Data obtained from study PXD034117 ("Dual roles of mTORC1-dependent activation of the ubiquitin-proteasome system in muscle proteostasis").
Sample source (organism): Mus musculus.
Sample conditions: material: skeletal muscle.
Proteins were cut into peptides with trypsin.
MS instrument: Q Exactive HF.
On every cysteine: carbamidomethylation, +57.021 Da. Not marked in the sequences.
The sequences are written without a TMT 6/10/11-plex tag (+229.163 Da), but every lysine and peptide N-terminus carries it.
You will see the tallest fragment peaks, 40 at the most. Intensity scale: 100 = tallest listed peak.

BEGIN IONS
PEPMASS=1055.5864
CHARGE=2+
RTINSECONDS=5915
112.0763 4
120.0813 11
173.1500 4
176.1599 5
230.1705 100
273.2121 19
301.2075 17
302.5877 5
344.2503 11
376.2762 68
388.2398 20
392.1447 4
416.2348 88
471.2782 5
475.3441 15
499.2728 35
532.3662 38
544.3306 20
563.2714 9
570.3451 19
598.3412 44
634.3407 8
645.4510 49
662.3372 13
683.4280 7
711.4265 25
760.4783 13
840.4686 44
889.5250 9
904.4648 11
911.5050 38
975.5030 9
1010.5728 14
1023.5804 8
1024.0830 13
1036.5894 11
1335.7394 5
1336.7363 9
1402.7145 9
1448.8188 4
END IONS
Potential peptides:
1. ADM(+15.99)VIEAVFEDLGVK	0.99
PTMs: oxidation on M3; Elemental formula: C89[13C]8H158N18[15N]2O29S; Bond coverage: 14 of 14; From protein: Trifunctional enzyme subunit alpha, mitochondrial (Hadha, Q8BMS1); Species: Mus musculus; Neutral mass: 2109.158 Da; Order not fixed by the main ion series: none
Marked peaks: 120.0813 (F immonium), 230.1705 (tag ion), 273.2121 (a1), 301.2075 (b1), 376.2762 (y1), 388.2398 (a2), 392.1447 (internal FED), 416.2348 (b2), 475.3441 (y2), 499.2728 (b3-CH4SO), 532.3662 (y3), 563.2714 (b3), 598.3412 (b4-CH4SO), 634.3407 (a4), 645.4510 (y4), 662.3372 (b4), 711.4265 (b5-CH4SO), 760.4783 (y5), 840.4686 (b6-CH4SO), 889.5250 (y6), 904.4648 (b6), 911.5050 (b7-CH4SO), 975.5030 (b7), 1010.5728 (b8-CH4SO), 1023.5804 (prec-CH4SO^2+), 1024.0830 (prec-CH4SO^2+ 13C), 1036.5894 (y7), 1335.7394 (y10), 1448.8188 (y11)